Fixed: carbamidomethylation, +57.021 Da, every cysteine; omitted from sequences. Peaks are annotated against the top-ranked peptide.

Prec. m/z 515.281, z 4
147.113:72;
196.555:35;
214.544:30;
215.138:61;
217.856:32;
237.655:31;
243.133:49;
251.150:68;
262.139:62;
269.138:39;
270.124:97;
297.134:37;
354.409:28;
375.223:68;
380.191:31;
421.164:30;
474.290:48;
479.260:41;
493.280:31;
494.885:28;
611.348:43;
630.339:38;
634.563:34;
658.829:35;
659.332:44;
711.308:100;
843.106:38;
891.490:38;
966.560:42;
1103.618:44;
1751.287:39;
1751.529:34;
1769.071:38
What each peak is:
147.113	y(1) +K
262.139	y(2) +D
375.223	y(3) +L
474.290	y(4) +V
611.348	y(5) +H
966.560	y(8) +LEI
1103.618	y(9) +H
297.134	b(2)-H2O
711.308	b(6)-H2O
658.829	b(11)-H2O++
659.332	b(11)-NH3++
215.138	int. IE-CO
243.133	int. IE
251.150	int. LH
380.191	int. HLE
479.260	int. DLLH
493.280	int. LHLE
Suggested sequence: QWIEGDLLHLEIHVLDK
Certainty: 0.90
Elemental formula: C95H148N24O27
Explained intensity: 59%
Bond coverage: 7 of 16
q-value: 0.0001
Measured neutral mass: 2057.095 Da
Order taken from the database: Q1-L8, L10-I12

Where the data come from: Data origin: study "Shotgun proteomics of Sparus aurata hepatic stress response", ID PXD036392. Source species: Sparus aurata. Experimental condition: material: liver; trial: overcrowding; time: 54 days. Proteins were subjected to digestion with trypsin. Instrument | Q Exactive.